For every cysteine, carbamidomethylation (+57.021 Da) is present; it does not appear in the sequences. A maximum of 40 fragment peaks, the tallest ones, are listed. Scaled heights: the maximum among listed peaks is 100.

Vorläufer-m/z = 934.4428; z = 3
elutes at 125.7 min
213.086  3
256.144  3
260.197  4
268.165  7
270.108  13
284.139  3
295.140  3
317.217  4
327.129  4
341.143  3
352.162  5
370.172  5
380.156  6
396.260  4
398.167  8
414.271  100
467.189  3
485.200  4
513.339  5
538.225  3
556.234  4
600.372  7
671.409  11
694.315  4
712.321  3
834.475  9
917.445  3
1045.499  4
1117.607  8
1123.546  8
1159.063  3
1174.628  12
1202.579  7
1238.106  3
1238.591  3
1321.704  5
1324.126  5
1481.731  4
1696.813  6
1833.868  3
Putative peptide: GPN(deam)GASAGVGAQHSQCFGPWYASVPGLK, 0.98
Mods: deamidation on N3; Mass error: +1.4 ppm; Bond coverage: 20 of 27
Peak identities: 213.086 (internal-PN(deam)) | 256.144 (internal-PW-CO) | 260.197 (y2) | 268.165 (internal-PGL) | 270.108 (b3) | 284.139 (internal-PW) | 317.217 (y3) | 327.129 (b4) | 341.143 (internal-PN(deam)GA) | 370.172 (a5) | 380.156 (b5-H2O) | 396.260 (y4-H2O) | 398.167 (b5) | 414.271 (y4) | 467.189 (b6-H2O) | 485.200 (b6) | 513.339 (y5) | 538.225 (b7-H2O) | 556.234 (b7) | 600.372 (y6) | 671.409 (y7) | 694.315 (b9-H2O) | 712.321 (b9) | 834.475 (y8) | 917.445 (y16²⁺) | 1045.499 (y19²⁺) | 1117.607 (y10) | 1123.546 (y21²⁺) | 1159.063 (y22²⁺) | 1174.628 (y11) | 1202.579 (y23²⁺) | 1238.106 (y24²⁺) | 1321.704 (y12) | 1324.126 (y26²⁺) | 1481.731 (y13) | 1696.813 (y15) | 1833.868 (y16)

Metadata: Species in the dataset: Leishmania tarentolae and Trypanosoma cruzi cruzi. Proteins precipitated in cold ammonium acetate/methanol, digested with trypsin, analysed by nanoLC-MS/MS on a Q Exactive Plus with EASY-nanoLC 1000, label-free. Protease: trypsin.